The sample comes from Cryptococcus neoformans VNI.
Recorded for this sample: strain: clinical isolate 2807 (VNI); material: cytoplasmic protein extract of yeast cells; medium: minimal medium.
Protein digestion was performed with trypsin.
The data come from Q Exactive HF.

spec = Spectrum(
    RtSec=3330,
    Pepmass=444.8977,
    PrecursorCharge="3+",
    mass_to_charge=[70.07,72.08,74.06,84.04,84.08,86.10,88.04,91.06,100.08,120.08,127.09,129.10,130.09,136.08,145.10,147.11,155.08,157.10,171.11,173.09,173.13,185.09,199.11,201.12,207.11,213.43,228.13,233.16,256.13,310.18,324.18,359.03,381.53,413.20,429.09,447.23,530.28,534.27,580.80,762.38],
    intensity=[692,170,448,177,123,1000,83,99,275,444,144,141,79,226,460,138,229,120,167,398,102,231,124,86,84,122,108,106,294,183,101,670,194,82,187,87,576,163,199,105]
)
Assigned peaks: 70.07 (immonium P); 74.06 (y1^2); 84.08 (immonium K-17); 86.10 (immonium L/I); 88.04 (immonium D); 129.10 (y1-18); 130.09 (y1-17); 136.08 (immonium Y); 145.10 (a2); 147.11 (y1); 155.08 (b2-18); 157.10 (internal PS-28); 171.11 (internal TP-28); 173.09 (b2); 173.13 (internal SI-28); 185.09 (internal PS); 199.11 (internal TP); 201.12 (internal SI); 256.13 (b3-18); 310.18 (y2); 324.18 (y5^2); 413.20 (internal PSID); 447.23 (y3); 530.28 (y9^2); 534.27 (y4); 580.80 (y10^2); 762.38 (y6)
Candidate: ATTPSIDLSHYK 99%
Modified residues: none; Monoisotopic mass: 1331.6721 Da; Cleavages seen: 8 of 11; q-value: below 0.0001; Source protein: ATP synthase subunit d, mitochondrial (CNAG_07487, J9VLM0); Location: 48-59; Species: Cryptococcus neoformans; Residues whose order the peaks leave open: A1-T2, P4-I6